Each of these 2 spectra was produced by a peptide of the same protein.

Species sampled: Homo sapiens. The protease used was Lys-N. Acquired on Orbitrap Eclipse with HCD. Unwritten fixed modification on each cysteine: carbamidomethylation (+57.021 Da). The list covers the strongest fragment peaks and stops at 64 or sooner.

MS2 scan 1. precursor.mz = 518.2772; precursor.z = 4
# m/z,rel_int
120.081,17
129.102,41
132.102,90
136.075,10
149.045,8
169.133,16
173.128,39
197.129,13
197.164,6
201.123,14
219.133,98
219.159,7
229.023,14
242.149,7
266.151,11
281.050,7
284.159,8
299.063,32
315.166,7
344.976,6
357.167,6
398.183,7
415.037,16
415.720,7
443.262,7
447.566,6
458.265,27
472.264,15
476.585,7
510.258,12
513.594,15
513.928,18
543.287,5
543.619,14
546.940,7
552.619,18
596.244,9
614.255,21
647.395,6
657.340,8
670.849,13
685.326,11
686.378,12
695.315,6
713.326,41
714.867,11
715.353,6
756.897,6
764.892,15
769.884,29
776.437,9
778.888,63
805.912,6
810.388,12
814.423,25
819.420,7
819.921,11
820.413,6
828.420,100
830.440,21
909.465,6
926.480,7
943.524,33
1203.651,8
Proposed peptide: KDAKTAASGIPYHSEVPVSL, probability 0.99
Ion assignments: y1 at 132.102; immonium Y at 136.075; internal VP-CO at 169.133; internal VP at 197.129; y2-H2O at 201.123; y2 at 219.133; internal PVS-H2O at 266.151; internal PVS at 284.159; b3 at 315.166; internal PYH at 398.183; b9++ at 415.720; b4 at 443.262; b13+++ at 447.566; b10++ at 472.264; b14+++ at 476.585; b16+++ at 552.619; internal PYHSE at 614.255; b13++ at 670.849; b7 at 686.378; internal PYHSEV at 713.326; b15-H2O++ at 769.884; b15++ at 778.888; y16++ at 814.423; b16-H2O++ at 819.420; b16-NH3++ at 819.921; b16++ at 828.420; b9 at 830.440; b18++ at 926.480; b10 at 943.524; b12 at 1203.651

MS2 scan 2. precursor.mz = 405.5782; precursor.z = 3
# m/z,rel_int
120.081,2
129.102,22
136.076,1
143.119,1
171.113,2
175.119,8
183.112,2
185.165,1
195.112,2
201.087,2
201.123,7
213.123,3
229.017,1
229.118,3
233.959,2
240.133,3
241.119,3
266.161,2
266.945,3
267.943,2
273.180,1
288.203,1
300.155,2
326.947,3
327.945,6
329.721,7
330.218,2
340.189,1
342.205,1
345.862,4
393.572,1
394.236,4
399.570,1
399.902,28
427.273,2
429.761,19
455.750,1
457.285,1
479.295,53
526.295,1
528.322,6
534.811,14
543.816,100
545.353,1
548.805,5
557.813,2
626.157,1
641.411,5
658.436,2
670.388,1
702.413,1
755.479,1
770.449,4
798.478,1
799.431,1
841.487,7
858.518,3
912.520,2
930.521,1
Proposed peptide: KEVAELTRLR, probability 0.99
Ion assignments: internal VA-CO at 143.119; internal VA at 171.113; y1 at 175.119; internal AE at 201.087; internal EV-CO at 201.123; internal EV at 229.118; b2-H2O at 240.133; b2-NH3 at 241.119; y4++ at 273.180; y2 at 288.203; internal EVA at 300.155; y5++ at 329.721; b3-NH3 at 340.189; p-NH3+++ at 399.902; y3-NH3 at 427.273; y7++ at 429.761; b8-NH3++ at 455.750; y8++ at 479.295; y4-NH3 at 528.322; y9-H2O++ at 534.811; y9++ at 543.816; y4 at 545.353; y5-NH3 at 641.411; y5 at 658.436; y6-NH3 at 770.449; y7-NH3 at 841.487; y7 at 858.518

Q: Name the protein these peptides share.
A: Spectrin beta chain, non-erythrocytic 1 (SPTBN1, Q01082).